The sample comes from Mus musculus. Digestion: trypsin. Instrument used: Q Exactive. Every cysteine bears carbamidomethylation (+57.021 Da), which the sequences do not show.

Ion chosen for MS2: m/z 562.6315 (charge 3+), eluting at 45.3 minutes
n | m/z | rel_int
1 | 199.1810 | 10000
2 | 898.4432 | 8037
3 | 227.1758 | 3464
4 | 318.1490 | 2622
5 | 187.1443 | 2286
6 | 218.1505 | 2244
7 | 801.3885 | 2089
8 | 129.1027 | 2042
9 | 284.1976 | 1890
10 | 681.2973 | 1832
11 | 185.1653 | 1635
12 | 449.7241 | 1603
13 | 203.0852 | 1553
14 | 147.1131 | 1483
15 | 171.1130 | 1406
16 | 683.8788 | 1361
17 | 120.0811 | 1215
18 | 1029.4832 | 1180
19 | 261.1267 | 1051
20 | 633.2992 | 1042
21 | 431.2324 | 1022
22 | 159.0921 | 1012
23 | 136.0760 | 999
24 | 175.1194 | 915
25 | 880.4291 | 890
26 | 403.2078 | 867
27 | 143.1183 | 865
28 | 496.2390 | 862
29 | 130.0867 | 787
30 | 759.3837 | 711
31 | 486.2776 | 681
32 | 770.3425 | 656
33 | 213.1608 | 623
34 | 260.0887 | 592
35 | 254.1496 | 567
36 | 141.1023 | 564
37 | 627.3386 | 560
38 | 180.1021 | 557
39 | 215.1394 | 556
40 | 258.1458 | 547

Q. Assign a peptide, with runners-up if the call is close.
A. LILGLM[Oxidation]MPPAHYDAK
How sure: 95%

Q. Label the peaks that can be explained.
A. a2 199.1810, y8 898.4432, b2 227.1758, internal GLM[Oxidation] 318.1490, y2 218.1505, y7 801.3885, y1-H2O 129.1027, internal ILG 284.1976, internal PPAHYD 681.2973, y8++ 449.7241, y1 147.1131, internal LG 171.1130, y9 1029.4832, internal LM[Oxidation] 261.1267, y5 633.2992, internal LGLM[Oxidation] 431.2324, immonium Y 136.0760, y8-H2O 880.4291, internal PPAH 403.2078, internal LG-CO 143.1183, y4 496.2390, y1-NH3 130.0867

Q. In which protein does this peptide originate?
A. Annexin A6 (Anxa6, P14824), residues 428 to 442 (shared; other genes: 1).

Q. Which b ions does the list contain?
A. b2.